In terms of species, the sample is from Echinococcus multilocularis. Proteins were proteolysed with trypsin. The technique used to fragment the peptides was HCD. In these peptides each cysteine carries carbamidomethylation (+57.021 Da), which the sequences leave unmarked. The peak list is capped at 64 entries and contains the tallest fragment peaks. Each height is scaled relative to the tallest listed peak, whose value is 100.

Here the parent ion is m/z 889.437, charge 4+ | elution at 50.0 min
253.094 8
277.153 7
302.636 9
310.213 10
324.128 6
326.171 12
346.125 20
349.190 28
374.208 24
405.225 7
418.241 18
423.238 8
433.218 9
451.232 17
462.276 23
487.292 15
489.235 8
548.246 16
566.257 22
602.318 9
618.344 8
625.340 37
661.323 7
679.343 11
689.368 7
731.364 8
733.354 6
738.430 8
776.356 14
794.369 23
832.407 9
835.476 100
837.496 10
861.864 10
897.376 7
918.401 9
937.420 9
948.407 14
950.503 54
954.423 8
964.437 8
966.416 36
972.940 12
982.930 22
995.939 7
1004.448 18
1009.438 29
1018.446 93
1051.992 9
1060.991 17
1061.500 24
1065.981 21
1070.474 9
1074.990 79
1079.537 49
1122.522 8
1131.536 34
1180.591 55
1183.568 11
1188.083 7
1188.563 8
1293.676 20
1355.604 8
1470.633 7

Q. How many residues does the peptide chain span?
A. The peptide has 31 residues.

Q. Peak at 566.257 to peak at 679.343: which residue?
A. The peaks are 113.086 apart, matching leucine or isoleucine (L/I) with residue mass 113.084.

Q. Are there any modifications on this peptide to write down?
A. No.

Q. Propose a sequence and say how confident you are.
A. {"ELAHDLDGDLSGYFRDCAILLTEDPIYLMAK": "near certain"}

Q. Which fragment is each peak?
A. HD internal (253.094); IY internal (277.153); AHD internal (324.128); DPI internal (326.171); TED internal (346.125); y3 (349.190); PIY internal (374.208); y7++ (418.241); a4 (423.238); b4-H2O (433.218); b4 (451.232); y4 (462.276); PIYL internal (487.292); DPIY internal (489.235); b5-H2O (548.246); b5 (566.257); y5 (625.340); b6 (679.343); PIYLMA internal (689.368); y6 (738.430); b7-H2O (776.356); b7 (794.369); y7 (835.476); b9-H2O (948.407); y8 (950.503); b9 (966.416); b17++ (982.930); b18-H2O++ (1009.438); b18++ (1018.446); b10-H2O (1061.500); b19-H2O++ (1065.981); b19++ (1074.990); y9 (1079.537); b20-H2O++ (1122.522); b20++ (1131.536); y10 (1180.591); b21++ (1188.083); y11 (1293.676)

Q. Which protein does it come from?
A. Annexin (EmuJ_000193700, A0A087W0H7), residues 78 to 108.

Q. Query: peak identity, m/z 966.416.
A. mz=966.416; ion=b9; description=the first 9 residues (ELAHDLDGD), charge 1+

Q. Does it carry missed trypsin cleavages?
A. Cleavage was missed after R15, for a total of 1.

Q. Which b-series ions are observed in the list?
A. b4, b5, b6, b7, b9, b17, b18, b19, b20 and b21.